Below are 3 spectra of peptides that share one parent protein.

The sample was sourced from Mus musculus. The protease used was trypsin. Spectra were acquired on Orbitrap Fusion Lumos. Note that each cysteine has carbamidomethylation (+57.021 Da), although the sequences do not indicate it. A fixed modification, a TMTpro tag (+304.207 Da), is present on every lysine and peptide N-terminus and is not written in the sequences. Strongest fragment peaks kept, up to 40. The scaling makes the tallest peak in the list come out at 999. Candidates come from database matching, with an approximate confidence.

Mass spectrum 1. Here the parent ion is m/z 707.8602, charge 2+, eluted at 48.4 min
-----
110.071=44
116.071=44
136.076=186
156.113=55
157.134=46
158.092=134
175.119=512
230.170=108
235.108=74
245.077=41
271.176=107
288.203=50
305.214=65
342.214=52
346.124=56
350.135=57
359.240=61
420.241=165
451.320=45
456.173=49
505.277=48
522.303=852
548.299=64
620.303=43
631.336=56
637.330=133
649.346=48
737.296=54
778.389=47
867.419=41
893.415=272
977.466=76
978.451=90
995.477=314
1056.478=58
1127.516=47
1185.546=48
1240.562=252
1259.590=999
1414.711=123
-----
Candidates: {"DQTEDYALR": 0.99}
Assigned peaks:
y4 522.303
y1 175.119
y8 995.477
b5 893.415
immonium Y 136.076
b1 420.241
y1-NH3 158.092
y5 637.330
parent 1414.711
y2-NH3 271.176
y8-NH3 978.451
y8-H2O 977.466
internal YA 235.108
tag ion 305.214
b2 548.299
y3 359.240
b6 1056.478
internal DYA 350.135
b3-H2O 631.336
internal TED 346.124
y3-NH3 342.214
y2 288.203
y4-NH3 505.277
b3 649.346
b4 778.389
b7 1127.516
y5-NH3 620.303
y7 867.419
internal ED 245.077

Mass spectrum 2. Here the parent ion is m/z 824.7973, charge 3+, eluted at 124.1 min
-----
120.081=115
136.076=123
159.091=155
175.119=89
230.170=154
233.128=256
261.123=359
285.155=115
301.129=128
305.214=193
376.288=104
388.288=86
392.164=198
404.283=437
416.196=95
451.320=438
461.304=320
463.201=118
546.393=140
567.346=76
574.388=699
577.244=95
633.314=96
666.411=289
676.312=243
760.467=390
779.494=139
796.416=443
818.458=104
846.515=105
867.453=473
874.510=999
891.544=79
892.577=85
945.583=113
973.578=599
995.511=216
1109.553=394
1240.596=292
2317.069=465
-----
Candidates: {"VYNDAQNMLNILISQK": 0.99}
Assigned peaks:
b5 867.453
b4 796.416
y1 451.320
b1 404.283
b7 1109.553
b8 1240.596
y3 666.411
b6 995.511
tag ion 305.214
y4 779.494
immonium Y 136.076
a1 376.288
y5 892.577
b2 567.346

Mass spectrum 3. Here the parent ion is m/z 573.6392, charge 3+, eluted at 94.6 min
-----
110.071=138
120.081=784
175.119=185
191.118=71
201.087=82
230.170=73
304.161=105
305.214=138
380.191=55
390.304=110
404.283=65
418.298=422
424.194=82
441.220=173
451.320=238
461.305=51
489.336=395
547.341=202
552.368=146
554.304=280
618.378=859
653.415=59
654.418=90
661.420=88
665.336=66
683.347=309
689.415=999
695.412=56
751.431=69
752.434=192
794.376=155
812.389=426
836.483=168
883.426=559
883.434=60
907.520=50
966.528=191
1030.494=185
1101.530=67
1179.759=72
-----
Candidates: {"LAEAFAEELHER": 0.99}
Assigned peaks:
b4 689.415
b3 618.378
immonium F 120.081
y7 883.426
y6 812.389
b1 418.298
b2 489.336
y5 683.347
y4 554.304
y1 175.119
y8 1030.494
y3 441.220
b5 836.483
y6-H2O 794.376
tag ion 305.214
immonium H 110.071
a1 390.304
y2 304.161
a4 661.420
internal AE 201.087
y3-NH3 424.194
y9 1101.530
y5-H2O 665.336
internal ELH 380.191
b6 907.520

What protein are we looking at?
Methionine synthase (Mtr, A6H5Y3).

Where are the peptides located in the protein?
VYNDAQNMLNILISQK (997-1012), LAEAFAEELHER (1121-1132), DQTEDYALR (1224-1232).

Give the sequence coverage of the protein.
Of 1253 residues, they cover 37 (3%).